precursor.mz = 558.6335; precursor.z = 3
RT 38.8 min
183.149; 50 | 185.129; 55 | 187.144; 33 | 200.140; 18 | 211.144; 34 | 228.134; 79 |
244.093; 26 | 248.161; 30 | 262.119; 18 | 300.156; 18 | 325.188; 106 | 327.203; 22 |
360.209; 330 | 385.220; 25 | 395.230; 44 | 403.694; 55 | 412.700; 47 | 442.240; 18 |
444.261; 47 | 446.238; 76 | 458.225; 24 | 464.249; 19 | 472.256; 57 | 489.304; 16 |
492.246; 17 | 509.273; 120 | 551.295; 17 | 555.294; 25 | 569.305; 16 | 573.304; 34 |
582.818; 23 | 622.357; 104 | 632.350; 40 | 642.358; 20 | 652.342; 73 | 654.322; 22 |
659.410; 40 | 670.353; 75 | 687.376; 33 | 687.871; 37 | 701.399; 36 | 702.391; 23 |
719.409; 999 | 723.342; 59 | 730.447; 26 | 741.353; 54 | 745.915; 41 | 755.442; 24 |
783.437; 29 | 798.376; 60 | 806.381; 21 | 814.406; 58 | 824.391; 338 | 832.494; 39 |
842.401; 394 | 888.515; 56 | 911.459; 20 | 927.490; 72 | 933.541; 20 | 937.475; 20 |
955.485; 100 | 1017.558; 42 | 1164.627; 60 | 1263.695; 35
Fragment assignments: y6 (719.409) | b8 (842.401) | b8-H2O (824.391) | y6++ (360.209) | y4 (509.273) | internal PLN (325.188) | y5 (622.357) | b9 (955.485) | internal LN (228.134) | a9 (927.490) | b7-H2O (723.342) | a8 (814.406) | internal PLNF (472.256) | b7 (741.353) | internal IP-CO (183.149) | b8-H2O++ (412.700) | y3 (395.230) | y7 (832.494) | y6-H2O (701.399) | internal PLNFT (573.304) | internal IP (211.144) | y2 (248.161) | internal DLR (385.220) | b6 (654.322) | y8 (933.541) | b9-H2O (937.475) | internal NF (262.119) | internal LN-CO (200.140) | b4 (442.240) | y4-NH3 (492.246)
Plausible peptides:
* GDLRDPSTIPLNFTK | near certain, 99%
Theoretical neutral mass: 1672.8784 Da; Precursor error: +0.1 ppm; Cleavages seen: 9 of 14; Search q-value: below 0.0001; Protein: Kynurenine 3-monooxygenase (BNA4, G0S2M8); Order not shown by the fragments: G1-R4, D5-P6, T14-K15
Probable second peptide in the scan: AIVQVFEGTAGIDVKK (3+), giving b2 (185.129) | y4 (489.304) | y6 (659.410) | y7 (730.447) | y9 (888.515) | y10 (1017.558) | y11 (1164.627) | y12 (1263.695)

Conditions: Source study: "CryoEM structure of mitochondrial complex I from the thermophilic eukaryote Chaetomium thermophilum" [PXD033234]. The biological source of the sample is Thermochaetoides thermophila. The sample: material: purified mitochondrial complex I. The peptides result from digestion with trypsin. Tandem mass spectra were obtained on Orbitrap Fusion Lumos by means of HCD fragmentation.